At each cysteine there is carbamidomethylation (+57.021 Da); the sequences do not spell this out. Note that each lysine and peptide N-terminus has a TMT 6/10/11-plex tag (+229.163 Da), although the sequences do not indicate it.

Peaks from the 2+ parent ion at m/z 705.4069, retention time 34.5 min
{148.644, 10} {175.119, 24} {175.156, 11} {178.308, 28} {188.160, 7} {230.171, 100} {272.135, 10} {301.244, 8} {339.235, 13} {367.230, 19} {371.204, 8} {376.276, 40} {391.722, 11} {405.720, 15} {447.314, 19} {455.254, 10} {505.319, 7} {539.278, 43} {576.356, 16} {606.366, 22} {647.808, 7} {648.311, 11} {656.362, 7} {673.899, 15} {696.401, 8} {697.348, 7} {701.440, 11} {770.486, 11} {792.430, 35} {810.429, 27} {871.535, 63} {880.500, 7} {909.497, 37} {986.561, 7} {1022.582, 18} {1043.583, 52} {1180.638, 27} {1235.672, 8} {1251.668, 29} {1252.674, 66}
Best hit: HGDTGLVIVGGR
Estimated probability: 99%
Mods: only the fixed ones
Molecular formula: C58[13C]4H105N18[15N]O18
Monoisotopic mass: 1408.7990 Da
Matched intensity: 54%
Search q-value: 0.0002
Observed mass: 1408.799 Da
Annotated peaks: 175.119 [y_1 +R], 770.486 [y_8], 871.535 [y_9 +T], 986.561 [y_10 +D], 1043.583 [y_11 +G], 367.230 [b_1 +H], 539.278 [b_3 +GD], 697.348 [b_5 +TG], 810.429 [b_6 +L], 405.720 [b_6++], 909.497 [b_7 +V], 455.254 [b_7++], 1022.582 [b_8 +I], 272.135 [y_3-NH3], 371.204 [y_4-NH3], 339.235 [a_1], 696.401 [parent-H2O++], 230.171 [intact tag]

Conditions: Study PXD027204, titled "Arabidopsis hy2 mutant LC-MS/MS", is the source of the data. The sample analysed here came from Arabidopsis thaliana. The sample: strain: Col-4; material: seedlings; genotype: wild type; medium: half-strength Murashige and Skoog, 1% sucrose, agar; fraction: 5. Digest: trypsin. Tandem mass spectra were obtained on Orbitrap Fusion Lumos by means of HCD fragmentation.